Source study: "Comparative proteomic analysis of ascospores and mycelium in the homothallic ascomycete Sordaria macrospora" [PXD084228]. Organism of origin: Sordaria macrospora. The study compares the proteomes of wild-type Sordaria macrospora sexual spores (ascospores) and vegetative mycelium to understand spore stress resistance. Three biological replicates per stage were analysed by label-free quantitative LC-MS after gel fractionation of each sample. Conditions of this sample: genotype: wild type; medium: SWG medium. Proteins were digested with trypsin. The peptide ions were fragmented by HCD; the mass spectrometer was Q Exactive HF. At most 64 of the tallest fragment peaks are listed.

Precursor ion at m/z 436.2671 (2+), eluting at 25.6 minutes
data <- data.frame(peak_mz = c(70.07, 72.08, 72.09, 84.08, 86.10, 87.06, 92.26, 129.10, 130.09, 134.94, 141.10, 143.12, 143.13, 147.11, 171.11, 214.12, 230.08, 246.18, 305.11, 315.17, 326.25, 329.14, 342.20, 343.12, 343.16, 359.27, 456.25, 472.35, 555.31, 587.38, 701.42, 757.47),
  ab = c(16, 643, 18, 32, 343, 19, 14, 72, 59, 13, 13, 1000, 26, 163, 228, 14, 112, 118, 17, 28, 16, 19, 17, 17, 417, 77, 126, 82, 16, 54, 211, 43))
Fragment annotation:
147.11: y1
246.18: y2
359.27: y3
472.35: y4
587.38: y5
701.42: y6
171.11: b2
129.10: y1-H2O
130.09: y1-NH3
342.20: y6-H2O^2
143.12: a2
214.12: int(VN)
230.08: int(ND)
326.25: int(LLV)
329.14: int(VND)
343.16: int(NDL)
456.25: int(NDLL)
72.08: V immonium
84.08: K-NH3 immonium
86.10: L/I immonium
87.06: N immonium
Putative IDs:
#1 AVNDLLVK - almost certain, 99%
Modifications: none
Molecular formula: C39H70N10O12
Explained intensity: 95%
Backbone bonds with an ion: 6 of 7
Protein match: Glutamate decarboxylase (SMACR_12755, A0A8S8ZNC3)
Protein positions: 251-258
Species: Sordaria macrospora
Order not shown by the fragments: A1-V2